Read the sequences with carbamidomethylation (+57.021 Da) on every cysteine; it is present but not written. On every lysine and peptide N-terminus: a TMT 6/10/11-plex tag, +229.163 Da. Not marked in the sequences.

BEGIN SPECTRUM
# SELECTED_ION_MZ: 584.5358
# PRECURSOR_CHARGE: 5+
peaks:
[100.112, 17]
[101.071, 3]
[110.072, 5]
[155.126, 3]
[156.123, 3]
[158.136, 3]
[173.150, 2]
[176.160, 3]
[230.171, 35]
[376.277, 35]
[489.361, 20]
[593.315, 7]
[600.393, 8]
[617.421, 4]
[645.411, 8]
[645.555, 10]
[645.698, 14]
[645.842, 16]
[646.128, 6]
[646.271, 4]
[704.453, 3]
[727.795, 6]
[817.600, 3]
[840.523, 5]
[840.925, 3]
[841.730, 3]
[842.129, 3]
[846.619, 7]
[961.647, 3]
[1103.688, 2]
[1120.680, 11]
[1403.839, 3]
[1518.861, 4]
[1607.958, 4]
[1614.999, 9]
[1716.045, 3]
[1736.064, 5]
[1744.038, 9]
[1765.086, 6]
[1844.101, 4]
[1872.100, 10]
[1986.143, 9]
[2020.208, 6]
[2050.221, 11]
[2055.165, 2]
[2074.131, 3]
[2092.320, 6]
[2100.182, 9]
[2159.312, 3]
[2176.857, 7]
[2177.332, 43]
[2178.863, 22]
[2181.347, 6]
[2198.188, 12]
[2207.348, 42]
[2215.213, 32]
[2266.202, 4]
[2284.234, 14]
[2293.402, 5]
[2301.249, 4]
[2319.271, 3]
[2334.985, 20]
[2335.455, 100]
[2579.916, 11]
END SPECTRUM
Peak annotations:
imm(Q) 101.071
imm(H) 110.072
cleaved tag 230.171
y1 376.277
y2 489.361
b3 593.315
y3-NH3 600.393
y3 617.421
y4 704.453
b6 1120.680
b8 1614.999
a9 1716.045
b9 1744.038
a10 1844.101
b10 1872.100
b11 1986.143
b12 2100.182
b13-NH3 2198.188
b13 2215.213
b14-H2O 2284.234
Putative peptide: YAEVAKHKEQNNDSQLK
How sure: near certain, 99%
Competing matches: n/a
Modifications: only the fixed ones
Chemical formula: C117[13C]16H216N30[15N]4O38
Monoisotopic mass: 2917.6433 Da
Matched intensity: 35%
Precursor neutral mass: 2917.643 Da
Order not shown by the fragments: Y1-E3, V4-K6, H7-K8

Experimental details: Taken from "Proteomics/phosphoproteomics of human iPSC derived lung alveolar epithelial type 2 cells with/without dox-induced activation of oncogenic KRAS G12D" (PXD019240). The specimen is from Homo sapiens. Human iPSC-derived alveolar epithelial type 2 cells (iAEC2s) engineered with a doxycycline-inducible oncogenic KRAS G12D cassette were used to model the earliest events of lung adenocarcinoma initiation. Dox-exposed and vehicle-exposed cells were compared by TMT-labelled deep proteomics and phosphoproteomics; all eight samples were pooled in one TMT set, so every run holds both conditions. Sample conditions: strain: iPSC line with NKX2-1 GFP and SFTPC tdTomato reporters; material: iPSC-derived alveolar epithelial type 2 cells; genotype: doxycycline-inducible KRAS G12D in AAVS1; extract: whole proteome; tmt mix: doxycycline vs vehicle. Proteolysis: trypsin. The spectra were recorded on Q Exactive HF-X. Multiply charged fragments may be listed at their singly charged m/z, since the data were charge-deconvoluted.